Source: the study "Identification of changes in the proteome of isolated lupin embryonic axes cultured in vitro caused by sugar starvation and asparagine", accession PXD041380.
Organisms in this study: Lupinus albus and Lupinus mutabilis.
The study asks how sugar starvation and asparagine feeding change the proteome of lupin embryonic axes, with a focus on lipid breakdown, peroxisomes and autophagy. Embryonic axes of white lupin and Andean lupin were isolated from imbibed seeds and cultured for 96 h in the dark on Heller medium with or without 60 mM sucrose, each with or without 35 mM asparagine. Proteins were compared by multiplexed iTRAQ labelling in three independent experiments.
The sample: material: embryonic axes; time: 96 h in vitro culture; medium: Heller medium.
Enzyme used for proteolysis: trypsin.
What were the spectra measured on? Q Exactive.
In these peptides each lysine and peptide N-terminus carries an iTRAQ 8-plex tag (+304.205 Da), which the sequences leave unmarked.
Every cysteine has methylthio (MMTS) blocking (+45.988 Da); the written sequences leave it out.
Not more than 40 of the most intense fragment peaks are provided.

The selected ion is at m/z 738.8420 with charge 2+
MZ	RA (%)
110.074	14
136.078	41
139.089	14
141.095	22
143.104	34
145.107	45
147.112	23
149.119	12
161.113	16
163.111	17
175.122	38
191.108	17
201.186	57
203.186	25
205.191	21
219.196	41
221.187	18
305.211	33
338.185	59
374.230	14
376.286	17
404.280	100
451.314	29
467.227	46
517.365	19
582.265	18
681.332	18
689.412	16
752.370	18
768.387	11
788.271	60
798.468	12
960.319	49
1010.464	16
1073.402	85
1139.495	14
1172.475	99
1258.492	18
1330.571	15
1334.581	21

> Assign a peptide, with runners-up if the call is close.
VIGDCGDEYR
P(correct): 99%
Other possibilities: none in contention

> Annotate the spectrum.
Y immonium (136.078), y1 (175.122), cleaved tag (305.211), y2 (338.185), a1 (376.286), b1 (404.280), y3 (467.227), b2 (517.365), b4 (689.412), y6 (788.271), y8 (960.319), b7 (1010.464), y9 (1073.402), b8 (1139.495)

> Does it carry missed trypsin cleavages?
Zero missed sites.